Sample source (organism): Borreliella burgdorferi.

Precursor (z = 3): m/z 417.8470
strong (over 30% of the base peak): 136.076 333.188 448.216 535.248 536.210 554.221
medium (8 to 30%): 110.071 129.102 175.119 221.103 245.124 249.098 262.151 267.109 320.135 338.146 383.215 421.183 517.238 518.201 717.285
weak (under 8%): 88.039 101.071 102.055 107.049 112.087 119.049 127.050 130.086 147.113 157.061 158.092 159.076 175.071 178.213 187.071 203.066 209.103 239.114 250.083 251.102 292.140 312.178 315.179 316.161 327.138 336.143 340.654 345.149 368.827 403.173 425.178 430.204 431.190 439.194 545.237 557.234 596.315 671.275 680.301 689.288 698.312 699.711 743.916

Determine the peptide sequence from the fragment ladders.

The uncharged mass of the precursor at m/z 417.8470 (3+) is 1250.519 Da.

y-ion series, C-terminus onward, starting at 19.018 (water plus a proton):
y1 175.119: +156.101 = R
y2 262.151: +87.032 = S
y3 333.188: +71.037 = A
y4 448.216: +115.028 = maybe D
y5 535.248: +87.032 = S
y6 698.312: +163.064 = Y
Whole peptide (MH+) minus the last y ion: 553.21 = a stretch that the mass alone does not identify

The b ions, taken from the N-terminus, build up from a proton (1.007):
b2 267.109: +266.102 = possibly E + H (order not shown)
b3 338.146: +71.037 = A
b4 439.194: +101.048 = T
b5 554.221: +115.027 = D
b6 717.285: +163.064 = Y

So far the sequence reads [266.102 Da]ATDYS[115.028 Da]ASR, with masses in place of the unread parts.

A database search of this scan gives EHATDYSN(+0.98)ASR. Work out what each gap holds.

Gap 266.102 -> EH (266.102)
Gap 115.028 -> N(+0.98) (115.027)
The peptide's calculated mass is 1250.516 Da.

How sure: 99%
Peak labels: 136.076 is imm Y | 448.216 is y4 | 333.188 is y3 | 535.248 is y5 | 554.221 is b5 | 536.210 is b5-H2O | 267.109 is b2 | 249.098 is b2-H2O | 175.119 is y1 | 338.146 is b3 | 262.151 is y2 | 110.071 is imm H | 320.135 is b3-H2O | 717.285 is b6 | 245.124 is y2-NH3 | 517.238 is y5-H2O | 421.183 is b4-H2O | 689.288 is a6 | 158.092 is y1-NH3 | 159.076 is internal AS | 430.204 is y4-H2O | 439.194 is b4 | 425.178 is internal HATD | 88.039 is imm D | 203.066 is internal SN(+0.98) | 175.071 is internal SN(+0.98)-CO | 187.071 is internal N(+0.98)A | 209.103 is internal HA | 251.102 is internal YS | 680.301 is y6-H2O | 102.055 is a1 | 239.114 is a2 | 698.312 is y6 | 431.190 is y4-NH3 | 316.161 is y3-NH3 | 340.654 is y6-H2O 2+ | 112.087 is imm R-NH3 | 315.179 is y3-H2O